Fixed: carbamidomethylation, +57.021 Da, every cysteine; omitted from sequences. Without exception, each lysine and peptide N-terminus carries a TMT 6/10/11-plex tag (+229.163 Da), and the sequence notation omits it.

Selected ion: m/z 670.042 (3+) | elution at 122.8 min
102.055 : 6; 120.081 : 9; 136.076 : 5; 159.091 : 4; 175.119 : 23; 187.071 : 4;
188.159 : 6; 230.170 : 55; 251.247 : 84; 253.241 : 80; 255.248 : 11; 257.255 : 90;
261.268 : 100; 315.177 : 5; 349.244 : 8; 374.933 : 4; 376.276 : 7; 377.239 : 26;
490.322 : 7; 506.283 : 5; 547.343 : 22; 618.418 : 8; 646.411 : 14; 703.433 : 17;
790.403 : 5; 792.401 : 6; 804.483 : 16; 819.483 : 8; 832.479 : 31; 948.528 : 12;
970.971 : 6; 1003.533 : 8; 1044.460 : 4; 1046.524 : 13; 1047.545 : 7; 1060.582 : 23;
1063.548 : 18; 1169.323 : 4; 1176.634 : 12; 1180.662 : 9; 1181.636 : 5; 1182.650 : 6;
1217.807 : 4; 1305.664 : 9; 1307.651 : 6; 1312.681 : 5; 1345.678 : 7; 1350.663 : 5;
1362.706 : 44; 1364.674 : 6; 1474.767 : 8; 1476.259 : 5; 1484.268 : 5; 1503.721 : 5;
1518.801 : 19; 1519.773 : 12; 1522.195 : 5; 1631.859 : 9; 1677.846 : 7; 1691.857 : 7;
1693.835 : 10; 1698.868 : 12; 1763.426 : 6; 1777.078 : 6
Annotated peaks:
| m/z | ion |
|---|---|
| 102.06 | imm E |
| 120.08 | imm F |
| 175.12 | y1 |
| 230.17 | whole tag |
| 349.24 | a1 |
| 377.24 | b1 |
| 490.32 | b2 |
| 547.34 | b3 |
| 618.42 | a4 |
| 646.41 | b4 |
| 703.43 | b5 |
| 804.48 | a6 |
| 819.48 | y5 |
| 832.48 | b6 |
| 948.53 | y6 |
| 1046.52 | y7-NH3 |
| 1060.58 | b8 |
| 1063.55 | y7 |
| 1176.63 | y8 |
| 1305.66 | y9 |
| 1345.68 | y10-NH3 |
| 1362.71 | y10 |
| 1518.80 | y12 |
| 1631.86 | y13 |
Top hit: FLGVGEIDEGTKER (confidence 99%)
Monoisotopic mass: 2007.1043 Da; Share of listed intensity explained: 42%; Bonds covered: 10 of 13; Source protein: Peptidase S54 rhomboid domain-containing protein (MGAL_10B089601, A0A8B6CKT6); Location: 7-20; Order taken from the database: G10-E13

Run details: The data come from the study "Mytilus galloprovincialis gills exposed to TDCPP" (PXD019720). Sample source (organism): Mytilus galloprovincialis. Experimental condition: run type: fraction series; material: gills; mixed conditions: control, solvent control (acetone) and TDCPP 10 µg/L at 7 and 28 days; extract: high pH reversed-phase peptide fraction; fraction: fraction 4. Proteins were proteolysed with trypsin. Acquired on LTQ Orbitrap Elite.